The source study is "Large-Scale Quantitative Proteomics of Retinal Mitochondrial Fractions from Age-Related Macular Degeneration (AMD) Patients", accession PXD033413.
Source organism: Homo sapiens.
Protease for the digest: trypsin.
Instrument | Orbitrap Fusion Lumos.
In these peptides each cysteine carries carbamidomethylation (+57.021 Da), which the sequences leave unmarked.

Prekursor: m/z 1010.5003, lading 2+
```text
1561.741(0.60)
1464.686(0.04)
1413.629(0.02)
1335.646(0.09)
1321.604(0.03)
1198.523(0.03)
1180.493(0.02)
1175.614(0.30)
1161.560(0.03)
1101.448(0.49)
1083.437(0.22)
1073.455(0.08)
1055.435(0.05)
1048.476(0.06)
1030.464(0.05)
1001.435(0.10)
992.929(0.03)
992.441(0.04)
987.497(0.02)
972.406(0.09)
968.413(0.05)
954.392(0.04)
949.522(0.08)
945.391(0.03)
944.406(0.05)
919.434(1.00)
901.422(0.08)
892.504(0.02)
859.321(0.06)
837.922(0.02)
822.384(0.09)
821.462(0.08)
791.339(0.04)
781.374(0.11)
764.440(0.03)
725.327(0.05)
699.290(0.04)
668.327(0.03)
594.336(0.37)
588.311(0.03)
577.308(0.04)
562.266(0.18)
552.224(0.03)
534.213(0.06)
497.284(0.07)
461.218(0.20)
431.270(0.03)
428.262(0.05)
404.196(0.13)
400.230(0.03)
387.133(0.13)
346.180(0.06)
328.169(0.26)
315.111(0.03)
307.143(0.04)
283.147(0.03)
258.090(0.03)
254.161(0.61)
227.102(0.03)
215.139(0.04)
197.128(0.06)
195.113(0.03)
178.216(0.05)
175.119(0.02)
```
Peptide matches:
1. LTMLPECPEGAGGLPPPQR: 99%
Modifications: only the fixed ones
Molecular formula: C87H142N24O27S2
Monoisotopic mass: 2018.9918 Da
Mass error: -2.8 ppm
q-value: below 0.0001
Residues whose order the peaks leave open: L1-T2, P8-E9, G13-L14, P17-Q18
Peaks accounted for: 175.119 = y1, 197.128 = b2-H2O, 215.139 = b2, 328.169 = b3-H2O, 346.180 = b3, 387.133 = internal PEC, 400.230 = y3, 497.284 = y4, 577.308 = y5-NH3, 588.311 = y12²⁺, 594.336 = y5, 668.327 = y13²⁺, 764.440 = y7, 781.374 = y15²⁺, 821.462 = y8, 837.922 = y16²⁺, 892.504 = y9, 949.522 = y10, 1175.614 = y12, 1335.646 = y13, 1464.686 = y14, 1561.741 = y15